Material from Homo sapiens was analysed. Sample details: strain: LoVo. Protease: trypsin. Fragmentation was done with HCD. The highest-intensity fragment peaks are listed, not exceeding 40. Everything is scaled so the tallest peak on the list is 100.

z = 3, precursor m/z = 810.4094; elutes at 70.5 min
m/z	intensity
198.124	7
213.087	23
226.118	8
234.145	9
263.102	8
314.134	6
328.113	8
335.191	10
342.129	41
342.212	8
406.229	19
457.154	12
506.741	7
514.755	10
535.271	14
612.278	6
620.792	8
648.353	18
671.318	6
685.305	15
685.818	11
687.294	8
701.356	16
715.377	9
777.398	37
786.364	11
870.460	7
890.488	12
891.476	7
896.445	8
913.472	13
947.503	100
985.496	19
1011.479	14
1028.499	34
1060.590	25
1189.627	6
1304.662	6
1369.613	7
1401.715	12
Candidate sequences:
1) [Carbamyl]-KAVKEEGQDPDEIGIELEATSK (99%)
PTMs: carbamylation on the N-terminus | Formula: C102H169N27O41 | Calculated monoisotopic mass: 2428.1969 Da | Error: +3.9 ppm | Bond coverage: 14 of 21 | Protein match: Scaffold attachment factor B2 (SAFB2, Q14151) | Taxon: Homo sapiens | Measured neutral mass: 2428.206 Da | Order not shown by the fragments: K1-V3, K4-Q8, S21-K22
Explained peaks:
y(9) 947.503
PDE internal 342.129
y(7) 777.398
b(9) 1028.499
y(10) 1060.590
DP internal 213.087
y(4) 406.229
y(6) 648.353
y(13)++ 701.356
b(12)++ 685.305
b(9)-NH3 1011.479
y(5) 535.271
b(8) 913.472
DPDE internal 457.154
y(8) 890.488
y(13) 1401.715
y(3) 335.191
b(9)++ 514.755
y(2) 234.145
b(8)-NH3 896.445
b(11)++ 620.792
DPD internal 328.113
b(2)-NH3 226.118
b(3) 342.212
b(12) 1369.613
y(11) 1189.627
b(11)-NH3++ 612.278
y(12) 1304.662